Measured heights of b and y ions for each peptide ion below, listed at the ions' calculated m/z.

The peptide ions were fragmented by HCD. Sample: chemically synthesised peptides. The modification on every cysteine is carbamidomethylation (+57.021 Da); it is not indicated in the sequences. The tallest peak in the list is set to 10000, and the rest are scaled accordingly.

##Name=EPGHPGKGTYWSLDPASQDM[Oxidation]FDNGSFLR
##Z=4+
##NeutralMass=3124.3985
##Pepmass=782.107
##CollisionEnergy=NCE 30
Peak m/z	height	label
175.119	3035	y1
227.103	399	b2
284.124	573	b3
288.203	1962	y2
347.188	154	y6^2+
421.183	1776	b4
435.271	1918	y3
478.235	522	y8^2+
522.303	1641	y4
541.591	217	b15^3+
551.753	1205	y9^2+
565.271	303	b16^3+
579.325	5752	y5
594.281	272	b17^3+
605.786	301	b11^2+
609.266	623	y10^2+
649.302	572	b12^2+
673.296	608	y11^2+
675.310	548	b19^3+
693.368	7002	y6
703.352	321	b7
705.844	799	b13^2+
716.812	526	y12^2+
724.321	339	b20^3+
763.357	6074	b14^2+
773.344	1443	b21^3+
800.857	1136	y14^2+
808.395	10000	y7
811.884	308	b15^2+
847.402	2925	b16^2+
890.918	1155	b17^2+
954.947	469	b18^2+
955.463	8110	y8
958.428	444	y17^2+
1012.461	1267	b19^2+
1024.485	610	b10
1085.979	616	b20^2+
1102.499	1500	y9
1210.564	345	b11
1217.526	2341	y10
1345.584	320	y11
1525.707	703	b14
$$$$

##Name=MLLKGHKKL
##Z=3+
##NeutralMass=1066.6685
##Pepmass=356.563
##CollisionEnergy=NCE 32
Peak m/z	height	label
132.102	1455	y1
245.132	1420	b2
260.197	5396	y2
263.179	495	y4^2+
291.690	400	y5^2+
355.737	6875	y6^2+
388.292	5020	y3
412.279	6147	y7^2+
468.821	1957	y8^2+
486.311	399	b4
525.351	1724	y4
582.372	8887	y5
710.467	10000	y6
823.551	2568	y7
$$$$

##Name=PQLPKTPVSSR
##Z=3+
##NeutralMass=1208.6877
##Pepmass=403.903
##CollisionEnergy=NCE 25
Peak m/z	height	label
175.119	319	y1
224.629	43	y4^2+
226.119	3008	b2
262.151	234	y2
273.156	9463	y5^2+
282.679	387	b5^2+
323.680	1959	y6^2+
333.203	2303	b6^2+
339.203	3174	b3
349.183	3657	y3
381.729	333	b7^2+
387.727	251	y7^2+
431.263	190	b8^2+
436.253	2084	y8^2+
436.255	2084	b4
448.251	2563	y4
474.779	30	b9^2+
492.795	1748	y9^2+
518.295	161	b10^2+
545.304	10000	y5
556.825	849	y10^2+
564.350	1520	b5
646.352	1171	y6
665.398	624	b6
774.447	167	y7
871.500	422	y8
$$$$

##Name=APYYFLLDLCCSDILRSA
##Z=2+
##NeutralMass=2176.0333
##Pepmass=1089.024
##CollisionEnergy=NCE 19
Peak m/z	height	label
169.097	860	b2
332.160	1587	b3
333.188	4292	y3
446.272	3640	y4
495.224	3096	b4
559.356	1925	y5
642.292	3923	b5
674.383	1400	y6
755.376	6714	b6
761.415	1849	y7
868.460	7124	b7
921.446	3494	y8
923.447	1416	y15^2+
983.487	5122	b8
1000.984	8374	b16^2+
1004.979	1093	y16^2+
1044.500	3572	b17^2+
1053.505	2006	y17^2+
1081.476	8740	y9
1096.571	3708	b9
1194.561	5747	y10
1256.602	1553	b10
1309.588	10000	y11
1416.633	525	b11
1422.672	6411	y12
1535.756	3967	y13
1618.692	1221	b13
1682.824	3806	y14
1731.776	1223	b14
1845.887	2034	y15
$$$$

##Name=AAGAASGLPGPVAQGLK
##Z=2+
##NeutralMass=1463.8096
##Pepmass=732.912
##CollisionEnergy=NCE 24
Peak m/z	height	label
143.081	68	b2
147.113	204	y1
200.103	592	b3
260.197	65	y2
271.140	1115	b4
317.218	316	y3
342.177	846	b5
429.209	319	b6
433.758	262	y9^2+
445.277	194	y4
486.231	807	b7
490.300	37	y10^2+
516.314	317	y5
562.327	30	y12^2+
597.846	77	y13^2+
599.315	2842	b8
661.875	113	y15^2+
696.367	106	b9
697.394	57	y16^2+
712.435	259	y7
753.389	59	b10
769.457	311	y8
866.509	10000	y9
949.510	74	b12
979.594	457	y10
1020.547	64	b13
1036.615	1110	y11
1123.647	1266	y12
1148.606	58	b14
1194.684	568	y13
$$$$

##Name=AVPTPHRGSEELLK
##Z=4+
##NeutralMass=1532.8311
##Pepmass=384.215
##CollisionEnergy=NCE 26
Peak m/z	height	label
147.113	1039	y1
171.113	3228	b2
260.197	470	y2
373.281	208	y3
389.216	851	y10^3+
422.898	94	y11^3+
455.249	1461	y12^3+
466.264	96	y8^2+
466.266	96	b5
502.324	121	y4
534.793	447	y9^2+
583.320	10000	y10^2+
633.844	1694	y11^2+
682.370	31	y12^2+
775.420	95	y7
$$$$

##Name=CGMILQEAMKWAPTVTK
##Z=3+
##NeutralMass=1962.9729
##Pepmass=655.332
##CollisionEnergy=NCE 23
Peak m/z	height	label
147.113	389	y1
218.059	2303	b2
248.160	432	y2
273.168	61	y5^2+
349.100	4990	b3
401.727	122	y7^2+
462.184	1489	b4
465.774	276	y8^2+
531.294	306	y9^2+
545.329	1151	y5
566.813	392	y10^2+
575.268	456	b5
616.366	640	y6
631.334	754	y11^2+
674.814	96	b11^2+
695.363	2507	y12^2+
703.327	88	b6
710.333	336	b12^2+
751.905	10000	y13^2+
802.446	1131	y7
808.447	7983	y14^2+
832.369	113	b7
873.968	4248	y15^2+
902.478	1934	y16^2+
930.541	119	y8
1034.447	275	b9
1061.581	113	y9
1132.618	115	y10
1162.542	81	b10
$$$$

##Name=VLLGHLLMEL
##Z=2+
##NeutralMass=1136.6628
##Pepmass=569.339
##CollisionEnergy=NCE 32
Peak m/z	height	label
132.102	8950	y1
213.160	5347	b2
520.324	3108	b5
633.408	5840	b6
746.492	10000	b7
877.533	2622	b8
925.518	2305	y8
1006.575	2150	b9
$$$$

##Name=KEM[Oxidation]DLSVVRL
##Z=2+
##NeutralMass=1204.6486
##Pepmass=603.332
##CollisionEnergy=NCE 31
Peak m/z	height	label
132.102	630	y1
258.145	1529	b2
288.203	1889	y2
387.271	1597	y3
486.340	2355	y4
520.207	2456	b4
537.784	2528	b9^2+
573.372	9438	y5
686.456	10000	y6
720.323	1026	b6
801.483	5650	y7
819.392	1017	b7
948.518	7150	y8
1077.561	8531	y9
$$$$

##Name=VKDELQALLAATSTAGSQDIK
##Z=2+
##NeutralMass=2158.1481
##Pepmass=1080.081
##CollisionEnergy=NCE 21
Peak m/z	height	label
147.113	715	y1
260.197	3372	y2
585.324	2019	b5
647.336	2467	y6
713.383	2043	b6
819.421	3079	y8
897.504	5757	b8
906.453	3140	y9
950.487	4939	b19^2+
966.500	2131	y19^2+
1007.029	2563	b20^2+
1007.500	6377	y10
1010.588	6533	b9
1149.575	10000	y12
1152.662	3125	b11
1253.710	2390	b12
1262.659	4995	y13
1340.742	1852	b13
1375.743	1989	y14
1446.780	2434	y15
1512.827	1324	b15
1899.966	1837	b19
$$$$

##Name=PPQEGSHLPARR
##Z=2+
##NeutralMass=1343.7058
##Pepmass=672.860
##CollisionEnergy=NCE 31
Peak m/z	height	label
175.119	9072	y1
447.257	1246	y8^2+
452.214	2137	b4
499.310	1483	y4
575.807	2169	y10^2+
585.804	801	b11^2+
596.267	532	b6
624.334	10000	y11^2+
733.326	950	b7
846.410	1949	b8
893.506	2311	y8
1170.601	4761	b11
$$$$

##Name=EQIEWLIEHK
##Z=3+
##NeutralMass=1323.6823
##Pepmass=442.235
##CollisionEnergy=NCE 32
Peak m/z	height	label
147.113	1697	y1
258.108	1201	b2
263.653	1108	y4^2+
284.172	7188	y2
320.195	927	y5^2+
371.193	837	b3
413.214	4827	y3
477.756	253	y7^2+
500.235	784	b4
526.298	10000	y4
534.298	288	y8^2+
639.382	5713	y5
825.462	3867	y6
954.504	1361	y7
$$$$